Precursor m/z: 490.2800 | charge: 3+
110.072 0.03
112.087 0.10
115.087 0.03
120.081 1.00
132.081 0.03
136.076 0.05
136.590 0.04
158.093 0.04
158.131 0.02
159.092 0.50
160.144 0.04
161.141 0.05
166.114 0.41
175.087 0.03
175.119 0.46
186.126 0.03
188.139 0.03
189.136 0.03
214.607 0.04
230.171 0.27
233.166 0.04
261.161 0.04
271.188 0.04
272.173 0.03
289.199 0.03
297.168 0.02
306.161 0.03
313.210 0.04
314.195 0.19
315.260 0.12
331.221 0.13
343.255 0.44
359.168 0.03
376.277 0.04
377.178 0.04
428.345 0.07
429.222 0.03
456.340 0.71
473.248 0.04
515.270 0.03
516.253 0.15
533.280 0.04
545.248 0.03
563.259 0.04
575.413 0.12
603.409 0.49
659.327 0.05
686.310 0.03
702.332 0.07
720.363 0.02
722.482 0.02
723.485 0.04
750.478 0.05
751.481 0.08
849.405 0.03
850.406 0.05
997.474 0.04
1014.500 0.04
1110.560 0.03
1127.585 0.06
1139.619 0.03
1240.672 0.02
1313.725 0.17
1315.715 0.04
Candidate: (tmt)-LLFFWSDRR
ID confidence: secure
Mods: a TMT 6/10/11-plex tag on the N-terminus | Molecular formula: C68[13C]4H106N17[15N]O15 | Calculated monoisotopic mass: 1467.8190 Da | Precursor error: -0.5 ppm | Matched intensity: 79% | Backbone bonds with an ion: 7 of 8 | Residues the ladder does not order: S6-D7
Assigned peaks: 112.087 = Imm-R-NH3 | 120.081 = Imm-F | 158.093 = y1-NH3+ | 159.092 = Imm-W | 166.114 = y2++ | 175.119 = y1+ | 230.171 = tag ion | 233.166 = int. LF-CO | 261.161 = int. LF | 313.210 = y2-H2O+ | 314.195 = y2-NH3+ | 315.260 = a1+ | 331.221 = y2+ | 343.255 = b1+ | 359.168 = int. SDR | 428.345 = a2+ | 429.222 = y3-NH3+ | 456.340 = b2+ | 515.270 = y4-H2O+ | 516.253 = y4-NH3+ | 533.280 = y4+ | 545.248 = int. WSDR | 575.413 = a3+ | 603.409 = b3+ | 702.332 = y5-NH3+ | 722.482 = a4+ | 750.478 = b4+ | 849.405 = y6-NH3+

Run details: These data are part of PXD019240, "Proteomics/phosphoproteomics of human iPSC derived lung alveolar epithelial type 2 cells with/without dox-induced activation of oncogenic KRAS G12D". The sample is from Homo sapiens. Sample details: strain: iPSC line with NKX2-1 GFP and SFTPC tdTomato reporters; material: iPSC-derived alveolar epithelial type 2 cells; genotype: doxycycline-inducible KRAS G12D in AAVS1; extract: whole proteome; tmt mix: doxycycline vs vehicle. The digesting enzyme was trypsin. Instrument | Q Exactive HF-X. Fragment m/z values are singly charged equivalents where a charge could be assigned, and as recorded otherwise.